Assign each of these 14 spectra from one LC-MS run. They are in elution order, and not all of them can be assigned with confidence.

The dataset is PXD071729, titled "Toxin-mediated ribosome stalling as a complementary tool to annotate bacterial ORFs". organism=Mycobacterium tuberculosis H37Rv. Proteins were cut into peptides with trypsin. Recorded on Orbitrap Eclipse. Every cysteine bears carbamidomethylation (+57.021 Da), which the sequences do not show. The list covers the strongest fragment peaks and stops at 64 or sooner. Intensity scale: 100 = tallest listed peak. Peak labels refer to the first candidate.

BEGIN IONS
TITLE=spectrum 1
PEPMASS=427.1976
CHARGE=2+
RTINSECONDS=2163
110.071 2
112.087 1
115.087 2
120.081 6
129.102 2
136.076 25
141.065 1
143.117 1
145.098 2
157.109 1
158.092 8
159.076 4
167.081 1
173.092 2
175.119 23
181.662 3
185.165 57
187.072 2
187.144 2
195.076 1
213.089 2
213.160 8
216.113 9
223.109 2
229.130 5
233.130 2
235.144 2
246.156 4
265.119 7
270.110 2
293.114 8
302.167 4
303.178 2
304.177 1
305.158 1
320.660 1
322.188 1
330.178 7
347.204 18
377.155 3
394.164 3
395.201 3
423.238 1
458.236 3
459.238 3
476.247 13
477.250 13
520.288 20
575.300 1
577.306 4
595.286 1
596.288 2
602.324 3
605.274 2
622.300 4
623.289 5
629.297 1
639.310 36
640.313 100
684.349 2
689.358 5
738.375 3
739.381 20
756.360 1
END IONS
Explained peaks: y1 at 175.119 | y2 at 322.188 | y3 at 423.238 | y4 at 520.288 | b2 at 187.072 | y1-H2O at 157.109 | y1-NH3 at 158.092 | y2-H2O at 304.177 | y2-NH3 at 305.158 | b3-CH4SO at 270.110 | a2 at 159.076 | parent-CH4SO^2 at 395.201 | imm(R-NH3) at 112.087 | imm(F) at 120.081
Rank 1: DAM(ox)PTFR
Certainty: high
Precursor error: +0.8 ppm; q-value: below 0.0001; Protein match: Glutamate synthase [NADPH] large chain (gltB, P96218); Location: 137-143; Neutral mass: 852.381 Da; Residues the ladder does not order: D1-A2
Looks chimeric with: LVYETAR [z=2] - b2 at 213.160 | y2 at 246.156 | y3 at 347.204 | y4 at 476.247 | y5 at 639.310 | y6 at 738.375

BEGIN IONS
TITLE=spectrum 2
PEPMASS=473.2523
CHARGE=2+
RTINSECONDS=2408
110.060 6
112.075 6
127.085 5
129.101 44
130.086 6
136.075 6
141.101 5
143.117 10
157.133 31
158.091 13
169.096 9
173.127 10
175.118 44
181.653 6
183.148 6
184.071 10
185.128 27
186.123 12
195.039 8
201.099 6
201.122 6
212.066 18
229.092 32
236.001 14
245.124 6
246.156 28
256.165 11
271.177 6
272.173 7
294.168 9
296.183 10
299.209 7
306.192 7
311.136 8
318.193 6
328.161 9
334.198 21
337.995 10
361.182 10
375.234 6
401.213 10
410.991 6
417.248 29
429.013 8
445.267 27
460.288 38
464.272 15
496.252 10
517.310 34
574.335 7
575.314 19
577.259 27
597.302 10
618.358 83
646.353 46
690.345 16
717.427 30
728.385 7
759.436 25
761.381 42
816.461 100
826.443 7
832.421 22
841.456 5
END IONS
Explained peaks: y1 at 175.118 | y2 at 246.156 | y3 at 361.182 | y5 at 577.259 | y6 at 690.345 | y7 at 761.381 | y8 at 832.421 | b2 at 185.128 | b3 at 256.165 | y1-NH3 at 158.091 | a2 at 157.133
Rank 1: IAAITDDAR
Certainty: very high
Precursor error: -2.8 ppm; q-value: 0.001; Protein match: Uncharacterized protein Rv1278 (Rv1278, P9WM41); Location: 257-265; Neutral mass: 944.490 Da; Residues the ladder does not order: T5-D6
Looks chimeric with: KGLADTALR [z=2] - b2 at 186.123 | b3 at 299.209 | y4 at 460.288 | y5 at 575.314 | y6 at 646.353 | y7 at 759.436 | y8 at 816.461

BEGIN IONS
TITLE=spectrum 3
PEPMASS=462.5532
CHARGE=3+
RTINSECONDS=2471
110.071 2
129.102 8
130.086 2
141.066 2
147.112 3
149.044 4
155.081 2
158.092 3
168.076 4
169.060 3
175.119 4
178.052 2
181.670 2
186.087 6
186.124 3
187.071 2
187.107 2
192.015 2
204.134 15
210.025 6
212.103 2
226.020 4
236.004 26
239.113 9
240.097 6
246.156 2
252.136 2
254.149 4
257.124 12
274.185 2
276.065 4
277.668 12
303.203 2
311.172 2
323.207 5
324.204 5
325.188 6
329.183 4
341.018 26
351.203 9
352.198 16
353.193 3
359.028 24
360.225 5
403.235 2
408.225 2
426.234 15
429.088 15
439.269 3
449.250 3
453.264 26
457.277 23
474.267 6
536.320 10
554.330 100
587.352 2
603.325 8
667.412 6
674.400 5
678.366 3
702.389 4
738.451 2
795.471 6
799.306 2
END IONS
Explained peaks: y1 at 175.119 | y2 at 274.185 | y3 at 403.235 | y4 at 474.267 | y5 at 587.352 | b7 at 799.306 | y1-NH3 at 158.092 | y8-H2O^2 at 449.250 | b2-CH4SO at 155.081 | imm(H) at 110.071
Rank 1: M(ox)AHDEQALAEVR
Certainty: high
Precursor error: -2.0 ppm; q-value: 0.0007; Protein match: Possible integral membrane protein (Rv1779c, O53930); Location: 242-253; Neutral mass: 1384.638 Da; Residues the ladder does not order: M1-A7
Looks chimeric with: QGALPPGVGK [z=2] - y1 at 147.112 | b2 at 186.087 | y2 at 204.134 | b3 at 257.124 | y3 at 303.203 | y4 at 360.225 | y5 at 457.277 | y6 at 554.330 | y7 at 667.412 | y8 at 738.451 | y9 at 795.471

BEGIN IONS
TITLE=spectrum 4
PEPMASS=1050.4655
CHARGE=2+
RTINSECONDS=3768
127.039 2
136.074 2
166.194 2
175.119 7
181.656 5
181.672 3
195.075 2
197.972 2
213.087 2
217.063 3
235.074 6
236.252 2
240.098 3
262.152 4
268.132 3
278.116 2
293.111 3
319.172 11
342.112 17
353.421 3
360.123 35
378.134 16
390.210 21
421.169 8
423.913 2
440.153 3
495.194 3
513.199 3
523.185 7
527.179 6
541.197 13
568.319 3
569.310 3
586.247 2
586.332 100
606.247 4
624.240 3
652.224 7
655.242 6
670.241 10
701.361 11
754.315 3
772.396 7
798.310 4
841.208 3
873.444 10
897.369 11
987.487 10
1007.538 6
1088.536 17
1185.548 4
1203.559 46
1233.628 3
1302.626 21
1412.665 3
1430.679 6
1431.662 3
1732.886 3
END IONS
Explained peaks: y1 at 175.119 | y2 at 262.152 | y3 at 319.172 | y4 at 390.210 | y6 at 586.332 | y7 at 701.361 | y8 at 772.396 | y9 at 873.444 | y10 at 987.487 | y11 at 1088.536 | y12 at 1203.559 | y13 at 1302.626 | y14 at 1430.679 | b3 at 378.134 | b4 at 541.197 | b5 at 670.241 | b7 at 897.369 | y6-H2O at 568.319 | y6-NH3 at 569.310 | y12-H2O at 1185.548 | y14-H2O at 1412.665 | b2-H2O at 213.087 | b3-H2O at 360.123 | b4-H2O at 523.185 | b5-H2O at 652.224 | a4 at 513.199 | int SM(ox)-H2O at 217.063 | int SM(ox) at 235.074 | int YE at 293.111 | int YEQ at 421.169 | int SM(ox)YE at 527.179 | imm(Y) at 136.074
Rank 1: (ac)-TSM(ox)YEQVDTNTADPVAGSR
Certainty: very high
Precursor error: +2.4 ppm; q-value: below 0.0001; Protein match: Conserved protein (Rv3075c, I6YF40); Location: 2-20; Neutral mass: 2098.916 Da; Residues the ladder does not order: T1-M3, P14-V15

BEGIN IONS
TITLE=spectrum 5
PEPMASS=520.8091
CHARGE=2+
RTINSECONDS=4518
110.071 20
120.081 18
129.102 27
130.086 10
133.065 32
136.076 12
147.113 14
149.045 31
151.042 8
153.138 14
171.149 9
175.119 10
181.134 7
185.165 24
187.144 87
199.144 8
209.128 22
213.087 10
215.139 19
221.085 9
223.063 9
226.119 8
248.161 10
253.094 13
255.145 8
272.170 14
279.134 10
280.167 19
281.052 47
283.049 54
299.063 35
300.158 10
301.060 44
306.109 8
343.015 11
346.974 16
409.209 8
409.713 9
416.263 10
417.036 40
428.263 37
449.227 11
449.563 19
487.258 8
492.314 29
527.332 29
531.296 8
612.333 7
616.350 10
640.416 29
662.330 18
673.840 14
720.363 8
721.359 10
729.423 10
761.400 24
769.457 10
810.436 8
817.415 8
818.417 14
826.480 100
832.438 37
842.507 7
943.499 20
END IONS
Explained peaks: y1 at 175.119 | y2 at 272.170 | y4 at 428.263 | y5 at 527.332 | y6 at 640.416 | y8 at 826.480 | b2 at 215.139 | y2-NH3 at 255.145 | a2 at 187.144 | int LGE at 300.158
Rank 1: TLGELVGVPR
Certainty: very high
Precursor error: +1.0 ppm; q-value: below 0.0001; Protein match: Possible conserved transmembrane protein (Rv0513, O33358); Location: 117-126; Neutral mass: 1039.604 Da; Residues the ladder does not order: T1-L2, G3-E4, G7-V8

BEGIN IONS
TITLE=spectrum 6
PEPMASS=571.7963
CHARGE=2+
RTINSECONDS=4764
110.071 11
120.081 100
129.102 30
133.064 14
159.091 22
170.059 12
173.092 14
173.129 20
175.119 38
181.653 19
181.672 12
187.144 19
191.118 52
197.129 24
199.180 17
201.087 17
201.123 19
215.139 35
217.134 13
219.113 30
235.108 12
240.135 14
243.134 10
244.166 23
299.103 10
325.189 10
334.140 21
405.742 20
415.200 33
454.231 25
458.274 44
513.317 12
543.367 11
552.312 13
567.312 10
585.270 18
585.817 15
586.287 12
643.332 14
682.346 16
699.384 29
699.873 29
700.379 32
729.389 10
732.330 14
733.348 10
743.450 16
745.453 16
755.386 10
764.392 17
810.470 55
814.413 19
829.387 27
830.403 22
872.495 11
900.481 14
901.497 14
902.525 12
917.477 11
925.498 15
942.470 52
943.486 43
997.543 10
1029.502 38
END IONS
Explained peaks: y1 at 175.119 | y4 at 552.312 | y5 at 699.384 | y6 at 814.413 | y8 at 942.470 | y9 at 1029.502 | b2 at 201.123 | b3-H2O at 240.135 | a2 at 173.129 | int ADF at 334.140 | imm(F) at 120.081
Rank 1: LSGADFTLYR
Certainty: very high
Precursor error: +1.1 ppm; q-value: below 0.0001; Protein match: Putative 8-amino-7-oxononanoate synthase 2 (bioF2, P9WQ85); Location: 519-528; Neutral mass: 1141.578 Da; Residues the ladder does not order: G3-A4, T7-Y9

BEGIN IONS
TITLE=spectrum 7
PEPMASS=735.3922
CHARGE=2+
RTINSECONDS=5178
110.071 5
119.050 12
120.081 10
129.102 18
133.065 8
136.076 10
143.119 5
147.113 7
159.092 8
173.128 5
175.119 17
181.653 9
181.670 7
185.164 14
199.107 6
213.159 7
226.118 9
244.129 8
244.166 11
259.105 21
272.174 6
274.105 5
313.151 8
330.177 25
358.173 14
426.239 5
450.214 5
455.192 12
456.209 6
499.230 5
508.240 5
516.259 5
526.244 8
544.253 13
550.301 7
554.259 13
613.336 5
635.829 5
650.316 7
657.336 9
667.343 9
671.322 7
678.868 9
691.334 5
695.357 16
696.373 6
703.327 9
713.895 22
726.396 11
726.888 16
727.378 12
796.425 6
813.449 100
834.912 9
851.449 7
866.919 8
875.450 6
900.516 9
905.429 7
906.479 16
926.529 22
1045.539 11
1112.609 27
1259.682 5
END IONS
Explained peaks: y1 at 147.113 | y7 at 813.449 | y8 at 926.529 | y9 at 1112.609 | b4 at 259.105 | b5 at 358.173 | b6 at 544.253 | b7 at 657.336 | y1-H2O at 129.102 | y7-NH3 at 796.425 | b6-H2O at 526.244 | a5 at 330.177 | a6 at 516.259 | parent-H2O^2 at 726.396 | int PNNE at 455.192 | int PNNEV at 554.259 | int PNNEVL at 667.343 | imm(W) at 159.092
Rank 1: SGGGVWIPNNEVLK
Certainty: high
Precursor error: +1.6 ppm; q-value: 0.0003; Protein match: 3-oxosteroid 1-dehydrogenase (kstD, P71864); Location: 47-60; Neutral mass: 1468.770 Da; Residues the ladder does not order: S1-G4, P8-L13

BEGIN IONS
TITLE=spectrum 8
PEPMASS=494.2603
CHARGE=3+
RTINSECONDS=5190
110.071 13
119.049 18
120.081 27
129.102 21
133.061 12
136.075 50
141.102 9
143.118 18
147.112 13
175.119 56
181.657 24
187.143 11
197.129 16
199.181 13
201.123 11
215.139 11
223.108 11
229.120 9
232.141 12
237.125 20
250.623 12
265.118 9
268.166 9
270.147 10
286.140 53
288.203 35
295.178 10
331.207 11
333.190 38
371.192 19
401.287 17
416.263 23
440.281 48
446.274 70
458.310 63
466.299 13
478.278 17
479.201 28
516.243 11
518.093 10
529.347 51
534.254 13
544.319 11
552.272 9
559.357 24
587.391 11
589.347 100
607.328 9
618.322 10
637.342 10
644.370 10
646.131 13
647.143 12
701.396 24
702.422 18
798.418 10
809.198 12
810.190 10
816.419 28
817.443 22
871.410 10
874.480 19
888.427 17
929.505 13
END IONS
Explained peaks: y1 at 175.119 | y2 at 288.203 | y3 at 401.287 | y4 at 458.310 | y5 at 529.347 | y6 at 644.370 | y7 at 701.396 | y8 at 816.419 | y9 at 929.505 | b5 at 552.272 | y8-H2O at 798.418 | b3-H2O at 270.147 | b4-H2O at 371.192 | b5-H2O at 534.254 | int IDG at 286.140 | imm(Y) at 136.075
Rank 1: SSITYIDGDAGILR
Certainty: very high
Precursor error: +1.4 ppm; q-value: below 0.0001; Protein match: Citrate synthase 1 (gltA2, P9WPD5); Location: 57-70; Neutral mass: 1479.759 Da; Residues the ladder does not order: S1-Y5

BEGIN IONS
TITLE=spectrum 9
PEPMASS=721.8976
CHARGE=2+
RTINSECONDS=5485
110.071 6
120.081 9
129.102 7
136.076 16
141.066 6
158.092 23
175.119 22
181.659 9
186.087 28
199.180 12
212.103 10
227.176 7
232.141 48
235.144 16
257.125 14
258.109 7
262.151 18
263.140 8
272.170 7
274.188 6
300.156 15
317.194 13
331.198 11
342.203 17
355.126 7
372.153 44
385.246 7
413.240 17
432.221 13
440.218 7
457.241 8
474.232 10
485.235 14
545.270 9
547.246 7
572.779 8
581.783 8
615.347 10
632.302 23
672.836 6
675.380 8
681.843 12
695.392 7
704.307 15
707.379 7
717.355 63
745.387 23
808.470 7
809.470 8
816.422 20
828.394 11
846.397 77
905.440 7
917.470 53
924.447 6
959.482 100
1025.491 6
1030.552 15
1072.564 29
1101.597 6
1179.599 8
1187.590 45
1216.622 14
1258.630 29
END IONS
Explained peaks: y1 at 175.119 | y2 at 262.151 | y4 at 474.232 | y5 at 545.270 | y6 at 632.302 | y7 at 745.387 | y8 at 816.422 | y9 at 917.470 | y10 at 1030.552 | y11 at 1101.597 | y12 at 1216.622 | b2 at 227.176 | b3 at 342.203 | b4 at 413.240 | y1-NH3 at 158.092 | a2 at 199.180 | a4 at 385.246 | int LDA at 300.156
Rank 1: LLDAITALSAPDSR
Certainty: very high
Precursor error: +2.1 ppm; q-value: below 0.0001; Protein match: Putative S-adenosyl-L-methionine-dependent methyltransferase Rv3399 (Rv3399, P9WFH1); Location: 239-252; Neutral mass: 1441.781 Da; Residues the ladder does not order: P11-D12
Looks chimeric with: NAADIIEGLDDAAR [z=2] - b2 at 186.087 | b3 at 257.125 | y3 at 317.194 | b4 at 372.153 | y4 at 432.221 | b5 at 485.235 | y5 at 547.246 | y7 at 717.355 | y8 at 846.397 | y9 at 959.482 | y10 at 1072.564 | y11 at 1187.590 | y12 at 1258.630

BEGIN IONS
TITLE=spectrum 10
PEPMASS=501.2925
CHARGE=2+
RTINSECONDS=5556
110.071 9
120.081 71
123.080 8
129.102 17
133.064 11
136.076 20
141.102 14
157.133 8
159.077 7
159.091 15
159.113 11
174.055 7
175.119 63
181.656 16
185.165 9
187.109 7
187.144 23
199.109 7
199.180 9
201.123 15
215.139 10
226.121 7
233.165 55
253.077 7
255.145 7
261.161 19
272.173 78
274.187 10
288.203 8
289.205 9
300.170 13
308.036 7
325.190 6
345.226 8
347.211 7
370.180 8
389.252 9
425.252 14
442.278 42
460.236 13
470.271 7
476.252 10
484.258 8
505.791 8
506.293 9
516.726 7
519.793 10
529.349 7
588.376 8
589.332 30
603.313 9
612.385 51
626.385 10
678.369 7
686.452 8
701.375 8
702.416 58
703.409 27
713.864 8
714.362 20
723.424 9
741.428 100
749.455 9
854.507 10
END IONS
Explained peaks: y1 at 175.119 | y2 at 288.203 | y3 at 345.226 | y4 at 442.278 | y6 at 612.385 | y7 at 741.428 | y8 at 854.507 | b2 at 261.161 | y4-NH3 at 425.252 | y7-H2O at 723.424 | a2 at 233.165 | int GLPG at 325.190 | imm(F) at 120.081
Rank 1: FLEGLPGLR
Certainty: very high
Precursor error: -0.1 ppm; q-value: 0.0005; Protein match: Ribosomal RNA small subunit methyltransferase H (rsmH, P9WJP1); Location: 107-115; Neutral mass: 1000.570 Da; Residues the ladder does not order: G4-L5

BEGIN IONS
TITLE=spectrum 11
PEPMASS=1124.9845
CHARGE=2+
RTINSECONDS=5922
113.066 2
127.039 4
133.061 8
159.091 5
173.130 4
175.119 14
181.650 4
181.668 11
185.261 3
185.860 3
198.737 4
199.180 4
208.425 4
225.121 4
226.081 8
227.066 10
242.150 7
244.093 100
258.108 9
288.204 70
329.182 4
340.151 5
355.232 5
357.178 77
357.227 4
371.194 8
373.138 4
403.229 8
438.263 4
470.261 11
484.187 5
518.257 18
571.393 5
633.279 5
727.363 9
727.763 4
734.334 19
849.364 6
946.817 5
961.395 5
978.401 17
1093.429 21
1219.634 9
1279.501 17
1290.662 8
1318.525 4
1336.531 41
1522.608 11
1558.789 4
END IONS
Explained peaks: y1 at 175.119 | y2 at 288.204 | y3 at 403.229 | y4 at 518.257 | y5 at 633.279 | y6 at 734.334 | y7 at 849.364 | y8 at 978.401 | y9 at 1093.429 | y10 at 1279.501 | y11 at 1336.531 | y12 at 1522.608 | b2 at 244.093 | b3 at 357.178 | b4 at 470.261 | b6 at 727.363 | y11-H2O at 1318.525 | b2-H2O at 226.081 | b2-NH3 at 227.066 | b3-NH3 at 340.151 | a3 at 329.182 | int QL at 242.150 | int QE at 258.108 | int QLI at 355.232 | int IQE at 371.194 | imm(W) at 159.091
Rank 1: DQLIQEWGWDEDTDDDIR
Certainty: very high
Precursor error: -0.5 ppm; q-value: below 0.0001; Protein match: Uncharacterized protein Rv2239c (Rv2239c, P9WLG9); Location: 37-54; Neutral mass: 2247.954 Da; Residues the ladder does not order: D1-Q2, Q5-E6

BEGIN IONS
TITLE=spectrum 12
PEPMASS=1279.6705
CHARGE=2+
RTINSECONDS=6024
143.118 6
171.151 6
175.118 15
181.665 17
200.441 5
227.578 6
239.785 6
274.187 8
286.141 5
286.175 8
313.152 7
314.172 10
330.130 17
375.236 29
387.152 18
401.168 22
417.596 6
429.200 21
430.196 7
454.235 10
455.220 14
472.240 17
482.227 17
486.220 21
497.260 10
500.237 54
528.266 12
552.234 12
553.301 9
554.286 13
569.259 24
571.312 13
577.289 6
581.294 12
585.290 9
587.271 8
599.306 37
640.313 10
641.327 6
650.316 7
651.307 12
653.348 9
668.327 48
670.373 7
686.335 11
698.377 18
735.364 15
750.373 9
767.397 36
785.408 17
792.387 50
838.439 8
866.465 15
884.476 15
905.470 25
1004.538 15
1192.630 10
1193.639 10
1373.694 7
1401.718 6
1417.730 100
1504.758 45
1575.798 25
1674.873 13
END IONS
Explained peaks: y1 at 175.118 | y2 at 274.187 | y3 at 375.236 | y5 at 577.289 | y7 at 735.364 | y8 at 792.387 | y9 at 905.470 | y10 at 1004.538 | y12 at 1192.630 | y14 at 1417.730 | y15 at 1504.758 | y16 at 1575.798 | y17 at 1674.873 | b3 at 286.141 | b4 at 401.168 | b5 at 500.237 | b6 at 599.306 | b7 at 698.377 | b8 at 785.408 | b9 at 884.476 | b5-H2O at 482.227 | b6-H2O at 581.294 | b8-H2O at 767.397 | b9-H2O at 866.465 | a2 at 143.118 | a5 at 472.240 | a6 at 571.312 | int VVS at 286.175 | int SPQ at 313.152 | int DVV at 314.172 | int DDV at 330.130 | int DDVV at 429.200 | y12 isotope at 1193.639
Rank 1: GIDDVVVSVVASPQSTVIGGTSDTVR
Certainty: very high
Precursor error: +1.1 ppm; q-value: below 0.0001; Protein match: Probable multifunctional mycocerosic acid synthase membrane-associated Mas (mas, I6Y231); Location: 679-704; Neutral mass: 2557.326 Da; Residues the ladder does not order: G1-D3, P13-Q14, S15-T16, G20-T21, S22-D23

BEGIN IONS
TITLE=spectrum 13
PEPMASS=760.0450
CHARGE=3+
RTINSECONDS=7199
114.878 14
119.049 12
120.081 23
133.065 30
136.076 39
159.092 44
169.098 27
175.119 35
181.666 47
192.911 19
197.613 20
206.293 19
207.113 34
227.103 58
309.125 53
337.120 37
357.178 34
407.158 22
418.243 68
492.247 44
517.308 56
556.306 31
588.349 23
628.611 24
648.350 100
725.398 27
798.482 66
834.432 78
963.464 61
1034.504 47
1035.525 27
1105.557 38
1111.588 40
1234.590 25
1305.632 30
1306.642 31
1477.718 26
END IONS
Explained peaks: y1 at 175.119 | y4 at 418.243 | y5 at 517.308 | y6 at 648.350 | y7 at 834.432 | y8 at 963.464 | y9 at 1034.504 | y10 at 1105.557 | y11 at 1234.590 | y12 at 1305.632 | y14 at 1477.718 | b4 at 407.158 | a2 at 207.113 | int PA at 169.098 | imm(Y) at 136.076 | imm(W) at 159.092 | y12 isotope at 1306.642
Rank 1: AYDGLPALTAAEAAEWMVTAAR
Certainty: very high
Precursor error: +1.4 ppm; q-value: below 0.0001; Protein match: Fatty acyl-CoA reductase Rv0547c (Rv0547c, O06413); Location: 235-256; Neutral mass: 2277.113 Da; Residues the ladder does not order: A1-G4, L5-L8, T9-A10, T19-A21

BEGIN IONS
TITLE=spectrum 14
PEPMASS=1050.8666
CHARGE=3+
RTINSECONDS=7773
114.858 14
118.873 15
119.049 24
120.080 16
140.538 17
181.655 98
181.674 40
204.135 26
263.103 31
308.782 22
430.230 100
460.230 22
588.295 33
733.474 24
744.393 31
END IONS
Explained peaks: y2 at 204.135 | y4 at 430.230 | y6 at 588.295 | y8 at 744.393 | b2 at 263.103 | imm(F) at 120.080
Rank 1: DFVAATGANLVTVDAAETFLEALSGVSAPEGK
Certainty: low
Neutral mass: 3149.578 Da